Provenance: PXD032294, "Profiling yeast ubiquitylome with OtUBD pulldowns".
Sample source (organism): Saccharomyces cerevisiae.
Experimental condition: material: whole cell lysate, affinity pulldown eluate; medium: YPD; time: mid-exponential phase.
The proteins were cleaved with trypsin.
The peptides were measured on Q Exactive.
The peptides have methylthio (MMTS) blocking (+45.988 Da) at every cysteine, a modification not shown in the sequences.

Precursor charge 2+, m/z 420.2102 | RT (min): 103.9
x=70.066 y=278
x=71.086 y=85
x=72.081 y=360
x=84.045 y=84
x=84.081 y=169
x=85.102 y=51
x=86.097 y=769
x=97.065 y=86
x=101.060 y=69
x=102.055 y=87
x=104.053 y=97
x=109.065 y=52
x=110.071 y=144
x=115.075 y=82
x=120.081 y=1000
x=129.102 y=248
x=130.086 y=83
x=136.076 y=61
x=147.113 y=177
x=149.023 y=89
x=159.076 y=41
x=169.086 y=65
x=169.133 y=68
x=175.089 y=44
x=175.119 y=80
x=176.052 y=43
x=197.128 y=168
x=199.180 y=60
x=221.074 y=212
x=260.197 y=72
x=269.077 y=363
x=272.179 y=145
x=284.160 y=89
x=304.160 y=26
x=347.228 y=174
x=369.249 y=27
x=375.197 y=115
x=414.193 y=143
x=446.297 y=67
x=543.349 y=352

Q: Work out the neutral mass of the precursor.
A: Computed: 838.406 Da. Method: (m/z − 1.00728) × 2.

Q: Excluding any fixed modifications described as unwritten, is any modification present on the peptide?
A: No reportable modification.

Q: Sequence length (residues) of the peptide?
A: A total of 7 residues.

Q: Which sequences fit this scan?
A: FCPVSLK
Reliability: near certain, 99%

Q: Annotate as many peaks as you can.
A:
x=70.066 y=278 imm. P
x=71.086 y=85 unknown
x=72.081 y=360 imm. V
x=84.045 y=84 unknown
x=84.081 y=169 imm. K-NH3
x=85.102 y=51 unknown
x=86.097 y=769 imm. L/I
x=97.065 y=86 unknown
x=101.060 y=69 unknown
x=102.055 y=87 unknown
x=104.053 y=97 unknown
x=109.065 y=52 unknown
x=110.071 y=144 unknown
x=115.075 y=82 unknown
x=120.081 y=1000 imm. F
x=129.102 y=248 y1-H2O
x=130.086 y=83 y1-NH3
x=136.076 y=61 unknown
x=147.113 y=177 y1
x=149.023 y=89 unknown
x=159.076 y=41 unknown
x=169.086 y=65 unknown
x=169.133 y=68 internal PV-CO
x=175.089 y=44 unknown
x=175.119 y=80 unknown
x=176.052 y=43 unknown
x=197.128 y=168 internal PV
x=199.180 y=60 unknown
x=221.074 y=212 unknown
x=260.197 y=72 y2
x=269.077 y=363 a2
x=272.179 y=145 y5^2
x=284.160 y=89 internal PVS
x=304.160 y=26 unknown
x=347.228 y=174 y3
x=369.249 y=27 unknown
x=375.197 y=115 unknown
x=414.193 y=143 unknown
x=446.297 y=67 y4
x=543.349 y=352 y5

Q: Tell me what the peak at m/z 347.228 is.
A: The ion observed at m/z 347.228 is y3. It represents the last 3 residues (SLK), charge 1+.